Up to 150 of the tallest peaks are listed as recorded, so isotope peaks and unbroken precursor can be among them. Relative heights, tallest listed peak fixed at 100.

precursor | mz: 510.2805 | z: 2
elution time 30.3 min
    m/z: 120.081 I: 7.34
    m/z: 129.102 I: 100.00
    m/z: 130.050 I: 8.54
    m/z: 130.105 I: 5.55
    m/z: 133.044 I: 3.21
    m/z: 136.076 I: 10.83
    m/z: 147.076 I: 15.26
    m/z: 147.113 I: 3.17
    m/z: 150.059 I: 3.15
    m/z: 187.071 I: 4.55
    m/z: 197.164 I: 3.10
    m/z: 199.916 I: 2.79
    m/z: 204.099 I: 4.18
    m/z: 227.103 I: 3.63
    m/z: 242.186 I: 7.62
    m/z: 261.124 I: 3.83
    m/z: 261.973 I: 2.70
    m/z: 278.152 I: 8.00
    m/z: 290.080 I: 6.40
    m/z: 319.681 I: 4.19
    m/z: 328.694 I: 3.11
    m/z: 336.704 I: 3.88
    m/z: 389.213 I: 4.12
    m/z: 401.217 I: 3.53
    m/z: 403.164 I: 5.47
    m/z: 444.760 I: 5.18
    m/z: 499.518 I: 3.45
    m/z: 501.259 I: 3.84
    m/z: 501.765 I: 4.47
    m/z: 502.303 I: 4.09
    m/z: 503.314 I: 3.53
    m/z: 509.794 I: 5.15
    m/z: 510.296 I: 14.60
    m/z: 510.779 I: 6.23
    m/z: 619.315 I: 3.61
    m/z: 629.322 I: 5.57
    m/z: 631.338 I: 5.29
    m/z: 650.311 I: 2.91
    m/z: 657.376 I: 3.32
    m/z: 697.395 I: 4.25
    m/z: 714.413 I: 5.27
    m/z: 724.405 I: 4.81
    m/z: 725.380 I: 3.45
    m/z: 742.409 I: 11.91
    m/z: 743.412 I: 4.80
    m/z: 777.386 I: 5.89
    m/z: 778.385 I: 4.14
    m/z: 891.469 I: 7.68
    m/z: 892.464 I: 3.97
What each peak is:
  742.409 b7
  278.152 y2
  891.469 y8
  242.186 b2
  629.322 b6
  714.413 a7
  724.405 b7-H2O
  743.412 b7 iso1
  501.765 precursor-NH3 2+
  261.124 y2-NH3
  725.380 b7-NH3
  150.059 y1
  650.311 y6
Sequence: KLQDGSIKM
Posterior probability: 99%
Other contenders: -
Modified residues: none | Precursor mass error: -1.6 ppm | Intensity explained: 21% | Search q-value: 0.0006 | From protein: Protein-L-isoaspartate(D-aspartate) O-methyltransferase (PCMT1, P22061) | Location: 197-205 | Observed mass: 1018.546 Da | Order not shown by the fragments: D4-S6

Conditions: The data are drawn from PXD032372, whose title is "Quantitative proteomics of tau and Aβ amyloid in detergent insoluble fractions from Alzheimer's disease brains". The sample comes from Homo sapiens. The sample: material: frontal cortex; clinical group: Alzheimer's disease. Digest: Lys-N. Data were collected with HCD fragmentation on Orbitrap Eclipse.